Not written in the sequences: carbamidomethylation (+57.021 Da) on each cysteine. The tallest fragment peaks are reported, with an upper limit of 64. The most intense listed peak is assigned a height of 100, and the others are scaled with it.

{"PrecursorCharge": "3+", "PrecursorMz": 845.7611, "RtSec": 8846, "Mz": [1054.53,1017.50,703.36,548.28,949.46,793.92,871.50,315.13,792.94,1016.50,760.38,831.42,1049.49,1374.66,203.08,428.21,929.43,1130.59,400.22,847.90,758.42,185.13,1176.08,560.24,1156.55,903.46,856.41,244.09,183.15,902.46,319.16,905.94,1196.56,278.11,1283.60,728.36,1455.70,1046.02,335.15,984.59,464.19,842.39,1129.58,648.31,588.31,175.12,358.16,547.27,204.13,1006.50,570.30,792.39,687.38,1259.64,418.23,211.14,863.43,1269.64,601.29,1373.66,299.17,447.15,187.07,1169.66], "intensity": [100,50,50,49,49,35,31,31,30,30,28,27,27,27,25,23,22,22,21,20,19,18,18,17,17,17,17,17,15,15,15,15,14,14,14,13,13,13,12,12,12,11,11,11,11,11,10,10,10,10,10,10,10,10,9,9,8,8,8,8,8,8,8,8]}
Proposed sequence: IAGGEPISVQQGEINLSGHAIECR
Reliability: 99%
Close rivals: -
PTMs: only the fixed ones | Monoisotopic mass: 2534.2547 Da | Precursor error: +2.7 ppm | Explained intensity: 40% | Cleavages seen: 16 of 23 | Precursor neutral mass: 2534.261 Da
Fragment matches: y1 = 175.12; b2 = 185.13; GGE internal = 244.09; b4 = 299.17; QGE internal = 315.13; y2 = 335.15; a5 = 400.22; b5 = 428.21; y3 = 464.19; y5 = 648.31; y13^2 = 728.36; y14^2 = 792.39; y7 = 842.39; y15-NH3^2 = 847.90; y15^2 = 856.41; y16^2 = 905.94; y8 = 929.43; y17^2 = 949.46; y19-NH3^2 = 1046.02; y19^2 = 1054.53; y10 = 1156.55; y22^2 = 1176.08; y11 = 1269.64; y13 = 1455.70
Likely interfering peptide: MAIDEINAAGGVEVDGK [z=2] - b2 = 203.08; y2 = 204.13; y3 = 319.16; y4 = 418.23; y5 = 547.27; b5 = 560.24; y7 = 703.36; y8 = 760.38; y9 = 831.42; y10 = 902.46; y11 = 1016.50; y12 = 1129.58

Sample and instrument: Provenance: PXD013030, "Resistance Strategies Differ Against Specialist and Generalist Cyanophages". Recorded for this sample: organism: Synechococcus; treatment: cyanophage infection. Protease used: trypsin. Instrument and fragmentation method: Q Exactive, HCD.